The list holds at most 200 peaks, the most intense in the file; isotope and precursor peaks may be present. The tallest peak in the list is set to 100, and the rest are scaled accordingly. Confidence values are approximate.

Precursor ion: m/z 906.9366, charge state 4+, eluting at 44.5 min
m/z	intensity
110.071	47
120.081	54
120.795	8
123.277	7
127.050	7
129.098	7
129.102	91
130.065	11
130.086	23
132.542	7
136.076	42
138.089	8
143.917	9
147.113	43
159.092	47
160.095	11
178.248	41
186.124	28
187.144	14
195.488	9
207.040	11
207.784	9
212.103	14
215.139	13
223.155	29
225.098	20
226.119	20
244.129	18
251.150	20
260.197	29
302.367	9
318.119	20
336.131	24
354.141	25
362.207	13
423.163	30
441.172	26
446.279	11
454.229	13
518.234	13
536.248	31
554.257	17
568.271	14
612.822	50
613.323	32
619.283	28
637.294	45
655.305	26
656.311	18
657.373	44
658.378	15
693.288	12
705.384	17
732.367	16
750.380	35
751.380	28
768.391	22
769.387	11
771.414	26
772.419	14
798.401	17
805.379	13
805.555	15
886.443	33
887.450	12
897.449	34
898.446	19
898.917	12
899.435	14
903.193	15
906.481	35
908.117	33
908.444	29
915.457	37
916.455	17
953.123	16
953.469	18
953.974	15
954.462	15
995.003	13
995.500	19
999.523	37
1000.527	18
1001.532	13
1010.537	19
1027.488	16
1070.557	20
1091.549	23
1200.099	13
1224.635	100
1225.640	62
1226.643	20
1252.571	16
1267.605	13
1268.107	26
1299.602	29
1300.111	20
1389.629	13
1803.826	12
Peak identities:
m/z 147.11: y1
m/z 260.20: y2
m/z 446.28: y3
m/z 657.37: y5
m/z 771.41: y6
m/z 886.44: y7
m/z 999.52: y8
m/z 1224.64: y10
m/z 612.82: y10^2
m/z 705.38: y12^2
m/z 953.47: y16^2
m/z 953.12: y24^3
m/z 354.14: b3
m/z 441.17: b4
m/z 554.26: b5
m/z 655.31: b6
m/z 768.39: b7
m/z 915.46: b8
m/z 129.10: y1-H2O
m/z 130.09: y1-NH3
m/z 336.13: b3-H2O
m/z 423.16: b4-H2O
m/z 536.25: b5-H2O
m/z 637.29: b6-H2O
m/z 750.38: b7-H2O
m/z 897.45: b8-H2O
m/z 1010.54: b9-H2O
m/z 186.12: int GK
m/z 187.14: int IT-CO
m/z 212.10: int NP
m/z 215.14: int IT
m/z 225.10: int SH
m/z 226.12: int PQ
m/z 244.13: int DK
m/z 362.21: int TIF
m/z 454.23: int PQLD
m/z 568.27: int PQLDN
m/z 110.07: immonium H
m/z 120.08: immonium F
m/z 136.08: immonium Y
m/z 159.09: immonium W
m/z 160.10: immonium W isotope
m/z 613.32: y10^2 isotope
m/z 656.31: b6 isotope
m/z 658.38: y5 isotope
m/z 751.38: b7-H2O isotope
m/z 772.42: y6 isotope
m/z 887.45: y7 isotope
m/z 898.45: b8-H2O isotope
m/z 916.46: b8 isotope
m/z 953.97: y16^2 isotope
m/z 1000.53: y8 isotope
m/z 1001.53: y8 2nd isotope
m/z 1225.64: y10 isotope
m/z 1226.64: y10 2nd isotope
Putative peptide: ESHSITIFIGEDDKM[Oxidation]FYGEGKPQLDNPNWLK
Assignment confidence: 0.99
Modified residues: oxidation on M15
Formula: C163H242N40O52S
Calculated mass: 3623.7242 Da
Precursor mass error: -1.9 ppm
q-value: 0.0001

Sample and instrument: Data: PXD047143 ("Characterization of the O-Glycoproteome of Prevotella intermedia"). The sample was sourced from Prevotella intermedia ATCC 25611 = DSM 20706. Digestion protease: trypsin. Recorded on Orbitrap Fusion Lumos.